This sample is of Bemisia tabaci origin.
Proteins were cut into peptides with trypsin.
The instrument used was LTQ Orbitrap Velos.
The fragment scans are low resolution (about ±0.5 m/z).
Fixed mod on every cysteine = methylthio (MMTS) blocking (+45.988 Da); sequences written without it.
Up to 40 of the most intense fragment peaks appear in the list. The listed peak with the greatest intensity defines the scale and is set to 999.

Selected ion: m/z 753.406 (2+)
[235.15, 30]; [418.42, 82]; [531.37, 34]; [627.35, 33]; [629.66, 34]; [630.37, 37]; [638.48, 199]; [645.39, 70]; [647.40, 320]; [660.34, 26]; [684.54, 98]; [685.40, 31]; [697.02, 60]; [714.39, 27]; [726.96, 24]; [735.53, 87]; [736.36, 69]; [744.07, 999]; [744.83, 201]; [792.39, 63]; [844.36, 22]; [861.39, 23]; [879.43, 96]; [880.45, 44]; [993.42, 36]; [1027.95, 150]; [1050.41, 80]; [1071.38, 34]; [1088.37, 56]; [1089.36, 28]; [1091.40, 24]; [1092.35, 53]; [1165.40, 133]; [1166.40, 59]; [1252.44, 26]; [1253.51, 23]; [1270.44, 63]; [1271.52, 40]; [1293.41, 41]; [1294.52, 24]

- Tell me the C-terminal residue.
  Lysine [K].

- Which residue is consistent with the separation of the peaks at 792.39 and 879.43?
  Delta = 87.04; match: serine (S) (residue mass 87.03).

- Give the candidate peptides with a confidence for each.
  {"IVQDGNSFNIGTLK": 0.90}

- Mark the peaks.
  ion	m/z
y4	418.42
y5	531.37
y12-H2O++	638.48
y6	645.39
y12++	647.40
b7	714.39
parent-H2O++	744.07
y7	792.39
b8-NH3	844.36
y8	879.43
y8 M+1	880.45
y9	993.42
y10	1050.41
b10-NH3	1071.38
b10	1088.37
b10 M+1	1089.36
y11	1165.40
y11 M+1	1166.40
y12	1293.41
y12 M+1	1294.52

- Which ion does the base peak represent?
  The peak at m/z 744.07 is parent-H2O++: the whole peptide after loss of water.